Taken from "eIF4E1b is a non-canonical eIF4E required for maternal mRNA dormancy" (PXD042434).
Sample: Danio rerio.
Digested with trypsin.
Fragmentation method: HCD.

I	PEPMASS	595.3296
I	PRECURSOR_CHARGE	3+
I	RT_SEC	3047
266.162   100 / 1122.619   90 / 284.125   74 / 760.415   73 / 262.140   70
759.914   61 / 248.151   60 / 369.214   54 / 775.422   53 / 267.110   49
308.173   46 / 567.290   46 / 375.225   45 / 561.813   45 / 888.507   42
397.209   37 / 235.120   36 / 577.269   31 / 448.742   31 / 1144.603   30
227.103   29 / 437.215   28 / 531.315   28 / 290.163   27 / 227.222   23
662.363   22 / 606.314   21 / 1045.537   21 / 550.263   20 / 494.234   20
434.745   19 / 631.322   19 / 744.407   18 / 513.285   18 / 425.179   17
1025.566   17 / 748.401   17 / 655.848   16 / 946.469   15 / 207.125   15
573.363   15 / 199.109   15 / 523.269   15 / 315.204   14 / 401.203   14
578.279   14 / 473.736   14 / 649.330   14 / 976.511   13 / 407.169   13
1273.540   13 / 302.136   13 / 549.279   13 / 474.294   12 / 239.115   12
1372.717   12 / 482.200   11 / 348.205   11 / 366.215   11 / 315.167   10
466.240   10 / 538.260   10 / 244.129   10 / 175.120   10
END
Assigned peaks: y2 (262.140) | y3 (375.225) | y4 (474.294) | y5 (573.363) | y7 (775.422) | y8 (888.507) | y9 (1025.566) | y9^2 (513.285) | y10 (1122.619) | y10^2 (561.813) | y14^2 (759.914) | b2 (266.162) | b5 (549.279) | b6 (662.363) | b8^2 (448.742) | b11^2 (606.314) | b12^2 (655.848) | y2-H2O (244.129) | b2-H2O (248.151) | PE-CO internal (199.109) | PH-CO internal (207.125) | PE internal (227.103) | PH internal (235.120) | PEG internal (284.125) | SDV internal (302.136) | LPH internal (348.205) | PEGL internal (397.209) | SDVV internal (401.203) | PHISD internal (550.263) | PEGLPH internal (631.322) | PHISDV internal (649.330) | y14^2 13C (760.415)
Top hit: HKPEGLPHISDVVLDK, 99%
Modified residues: none | Elemental formula: C80H130N22O24 | Intensity explained: 62% | Organism: Danio rerio | Observed mass: 1782.967 Da | Cleavage: one end was not made by the enzyme | Residues whose order the peaks leave open: H1-K2, P3-G5, S10-D11, D15-K16